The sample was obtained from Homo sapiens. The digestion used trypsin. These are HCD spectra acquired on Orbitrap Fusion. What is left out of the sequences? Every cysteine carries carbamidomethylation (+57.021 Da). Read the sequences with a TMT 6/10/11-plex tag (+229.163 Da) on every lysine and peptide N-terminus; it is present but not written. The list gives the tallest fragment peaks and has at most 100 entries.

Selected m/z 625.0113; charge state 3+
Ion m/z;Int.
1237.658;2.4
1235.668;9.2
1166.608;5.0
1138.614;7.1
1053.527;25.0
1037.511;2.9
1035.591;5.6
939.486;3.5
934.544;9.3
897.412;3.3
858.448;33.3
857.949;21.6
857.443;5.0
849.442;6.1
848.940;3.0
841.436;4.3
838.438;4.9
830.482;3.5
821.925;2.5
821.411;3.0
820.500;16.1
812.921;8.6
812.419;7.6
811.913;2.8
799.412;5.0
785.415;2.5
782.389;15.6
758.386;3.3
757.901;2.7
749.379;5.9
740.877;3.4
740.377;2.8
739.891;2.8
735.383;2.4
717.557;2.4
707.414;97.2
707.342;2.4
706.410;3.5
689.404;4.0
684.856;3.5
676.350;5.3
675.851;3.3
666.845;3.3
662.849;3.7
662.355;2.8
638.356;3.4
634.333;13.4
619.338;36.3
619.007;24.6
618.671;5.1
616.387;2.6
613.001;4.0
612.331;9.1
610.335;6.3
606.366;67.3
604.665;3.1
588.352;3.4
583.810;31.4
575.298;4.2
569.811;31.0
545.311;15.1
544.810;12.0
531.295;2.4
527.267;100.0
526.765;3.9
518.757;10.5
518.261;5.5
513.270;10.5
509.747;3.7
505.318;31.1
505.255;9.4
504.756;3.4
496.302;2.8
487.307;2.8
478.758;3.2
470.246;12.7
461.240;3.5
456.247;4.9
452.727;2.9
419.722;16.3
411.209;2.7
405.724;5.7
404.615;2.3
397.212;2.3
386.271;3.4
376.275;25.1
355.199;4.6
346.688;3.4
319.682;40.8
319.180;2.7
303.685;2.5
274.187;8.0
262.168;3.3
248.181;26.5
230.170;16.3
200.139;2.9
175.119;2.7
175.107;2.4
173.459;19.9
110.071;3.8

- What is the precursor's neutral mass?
  The m/z less the proton mass (1.00728), all multiplied by 3, is 1872.012 Da.

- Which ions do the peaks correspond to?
  376.275 = y_1 +K, 505.318 = y_2 +E, 606.366 = y_3 +T, 303.685 = y_3 2+, 707.414 = y_4 +T, 820.500 = y_5 +I, 934.544 = y_6 +N, 1035.591 = y_7 +T, 1235.668 = y_9 +AE, 675.851 = y_10 2+ +D, 386.271 = b_1 +R, 262.168 = b_2 2+ +H, 638.356 = b_3 +D, 319.682 = b_3 2+, 355.199 = b_4 2+ +A, 838.438 = b_5 +E, 419.722 = b_5 2+, 939.486 = b_6 +T, 470.246 = b_6 2+, 1053.527 = b_7 +N, 527.267 = b_7 2+, 1166.608 = b_8 +I, 583.810 = b_8 2+, 634.333 = b_9 2+ +T, 684.856 = b_10 2+ +T, 749.379 = b_11 2+ +E, 487.307 = y_2-H2O, 588.352 = y_3-H2O, 689.404 = y_4-H2O, 666.845 = y_10-H2O 2+, 346.688 = b_4-NH3 2+, 821.411 = b_5-NH3, 411.209 = b_5-NH3 2+, 461.240 = b_6-H2O 2+, 518.261 = b_7-H2O 2+, 518.757 = b_7-NH3 2+, 575.298 = b_8-NH3 2+, 676.350 = b_10-NH3 2+, 740.377 = b_11-H2O 2+, 1138.614 = a_8, 619.007 = precursor-H2O 3+, 619.338 = precursor-NH3 3+, 110.071 = imm(H), 230.170 = intact tag, 740.877 = b_11-H2O 2+ iso1

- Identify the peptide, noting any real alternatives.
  {"RHDAETNITTEK": "near certain, 99%"}